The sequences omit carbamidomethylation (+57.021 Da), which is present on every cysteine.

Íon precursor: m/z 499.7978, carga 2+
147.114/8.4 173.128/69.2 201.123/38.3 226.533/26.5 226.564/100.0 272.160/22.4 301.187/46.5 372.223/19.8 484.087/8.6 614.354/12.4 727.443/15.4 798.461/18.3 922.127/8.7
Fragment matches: 147.114 [y1 +K], 301.187 [y3 +PG], 372.223 [y4 +A], 614.354 [y6 +LE], 727.443 [y7 +L], 798.461 [y8 +A], 201.123 [b2 +SL], 272.160 [b3 +A], 173.128 [a2]
Best match: SLALLEAPGK (confidence 99%)
PTMs: none
Calculated monoisotopic mass: 997.5808 Da
Precursor error: +0.3 ppm
Matched intensity: 64%
Bonds covered: 6 of 9
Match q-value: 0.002
Protein match: Probable glycine dehydrogenase (decarboxylating) subunit 1 (gcvPA, A0A1M7SI17)
Species: Fervidobacterium gondwanense
Cleavage: one end was not made by the enzyme
Residues the ladder does not order: S1-L2, L5-E6, P8-G9

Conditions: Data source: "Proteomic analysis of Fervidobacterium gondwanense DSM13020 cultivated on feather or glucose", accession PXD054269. The sample was prepared from Fervidobacterium gondwanense DSM 13020. Conditions of this sample: strain: DSM 13020; genome: CP126501. Peptides were generated by digestion with trypsin. Mass spectrometer used: Orbitrap Exploris 480.